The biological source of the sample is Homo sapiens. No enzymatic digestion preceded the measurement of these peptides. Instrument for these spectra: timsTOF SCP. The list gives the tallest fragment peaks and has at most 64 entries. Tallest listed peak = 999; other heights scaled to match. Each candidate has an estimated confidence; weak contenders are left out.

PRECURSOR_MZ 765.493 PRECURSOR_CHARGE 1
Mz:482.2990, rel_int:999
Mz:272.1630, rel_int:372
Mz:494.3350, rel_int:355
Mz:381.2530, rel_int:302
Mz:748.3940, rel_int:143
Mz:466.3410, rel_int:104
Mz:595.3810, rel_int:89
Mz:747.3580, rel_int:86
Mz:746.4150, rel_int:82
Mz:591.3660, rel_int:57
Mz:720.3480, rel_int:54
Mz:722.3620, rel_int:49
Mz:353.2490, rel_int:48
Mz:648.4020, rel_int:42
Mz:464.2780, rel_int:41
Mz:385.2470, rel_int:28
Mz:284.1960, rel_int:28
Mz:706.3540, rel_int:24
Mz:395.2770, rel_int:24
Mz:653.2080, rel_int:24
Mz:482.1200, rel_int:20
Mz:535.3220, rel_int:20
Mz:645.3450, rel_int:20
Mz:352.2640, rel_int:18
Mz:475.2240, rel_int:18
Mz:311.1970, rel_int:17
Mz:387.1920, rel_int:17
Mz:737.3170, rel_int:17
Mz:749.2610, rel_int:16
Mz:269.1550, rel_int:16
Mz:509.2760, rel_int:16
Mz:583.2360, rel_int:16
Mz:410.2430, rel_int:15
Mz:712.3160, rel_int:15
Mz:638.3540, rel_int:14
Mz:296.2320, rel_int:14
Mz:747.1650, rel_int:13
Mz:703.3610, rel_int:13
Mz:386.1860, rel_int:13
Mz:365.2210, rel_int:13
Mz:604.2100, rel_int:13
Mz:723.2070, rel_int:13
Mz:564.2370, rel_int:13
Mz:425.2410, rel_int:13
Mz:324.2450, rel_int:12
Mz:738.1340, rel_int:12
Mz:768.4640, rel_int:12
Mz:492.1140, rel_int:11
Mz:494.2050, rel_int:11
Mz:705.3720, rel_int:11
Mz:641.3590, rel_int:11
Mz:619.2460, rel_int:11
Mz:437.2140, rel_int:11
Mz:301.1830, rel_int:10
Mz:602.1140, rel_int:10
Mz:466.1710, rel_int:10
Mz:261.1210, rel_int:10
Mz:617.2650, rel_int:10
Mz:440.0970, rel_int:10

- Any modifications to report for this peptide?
  No modifications to list.

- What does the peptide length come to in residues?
  A total of 8 residues.

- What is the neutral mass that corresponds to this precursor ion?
  Result 764.486 Da; calc: (m/z − 1.00728) × 1.

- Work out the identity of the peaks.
    272.1630 y3
  284.1960 b3
  365.2210 PLPG internal
  381.2530 b4
  385.2470 y4
  466.3410 a5
  482.2990 y5
  494.3350 b5
  595.3810 y6
  648.4020 b7

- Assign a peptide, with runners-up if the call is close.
  1. VAIPLPGV (0.99)